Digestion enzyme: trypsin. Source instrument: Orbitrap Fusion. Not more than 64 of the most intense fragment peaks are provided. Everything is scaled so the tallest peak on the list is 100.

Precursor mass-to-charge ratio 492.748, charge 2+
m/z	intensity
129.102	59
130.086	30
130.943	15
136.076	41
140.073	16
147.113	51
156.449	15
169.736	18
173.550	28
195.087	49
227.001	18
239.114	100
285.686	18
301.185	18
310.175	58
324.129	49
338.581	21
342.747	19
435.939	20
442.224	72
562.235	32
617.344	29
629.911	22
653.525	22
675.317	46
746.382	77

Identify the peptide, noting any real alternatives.
THEGHLYK
Est. probability: 0.99
Lower-ranked matches: nothing close

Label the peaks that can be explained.
y1 at 147.11; y2 at 310.18; y5 at 617.34; y6 at 746.38; y7^2 at 442.22; b2 at 239.11; b5 at 562.24; b6 at 675.32; y1-18 at 129.10; y1-17 at 130.09; GH internal at 195.09; HEG internal at 324.13; Imm-Y at 136.08